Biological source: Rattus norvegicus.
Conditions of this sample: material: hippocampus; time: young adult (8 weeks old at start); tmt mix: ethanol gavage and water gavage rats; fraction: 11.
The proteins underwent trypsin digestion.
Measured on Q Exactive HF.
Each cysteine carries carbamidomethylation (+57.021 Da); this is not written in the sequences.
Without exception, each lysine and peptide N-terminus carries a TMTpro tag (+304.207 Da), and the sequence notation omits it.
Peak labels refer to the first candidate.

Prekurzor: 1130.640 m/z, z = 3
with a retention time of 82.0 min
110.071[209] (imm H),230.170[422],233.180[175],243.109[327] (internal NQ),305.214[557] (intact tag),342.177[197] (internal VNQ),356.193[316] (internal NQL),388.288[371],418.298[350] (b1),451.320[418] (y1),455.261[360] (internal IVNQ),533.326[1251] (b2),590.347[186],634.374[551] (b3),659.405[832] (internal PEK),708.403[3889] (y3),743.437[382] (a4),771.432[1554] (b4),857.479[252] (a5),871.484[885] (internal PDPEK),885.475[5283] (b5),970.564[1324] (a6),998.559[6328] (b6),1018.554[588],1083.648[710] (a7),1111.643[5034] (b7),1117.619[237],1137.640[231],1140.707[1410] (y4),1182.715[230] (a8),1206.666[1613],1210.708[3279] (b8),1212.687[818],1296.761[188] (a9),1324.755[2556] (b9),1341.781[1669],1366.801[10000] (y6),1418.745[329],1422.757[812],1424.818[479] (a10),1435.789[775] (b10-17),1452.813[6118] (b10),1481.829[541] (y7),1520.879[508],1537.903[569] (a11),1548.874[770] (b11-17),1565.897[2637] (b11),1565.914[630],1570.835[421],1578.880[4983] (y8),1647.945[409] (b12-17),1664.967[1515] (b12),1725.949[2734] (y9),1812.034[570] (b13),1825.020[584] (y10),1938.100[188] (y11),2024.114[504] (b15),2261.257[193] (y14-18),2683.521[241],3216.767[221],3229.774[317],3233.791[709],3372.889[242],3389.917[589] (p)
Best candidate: IDTHNIIVNQLVFPDPEKPCK (prob. 99%)
Mods: only the fixed ones
Explained intensity: 87%
Order not fixed by the main ion series: P16-E17, P19-C20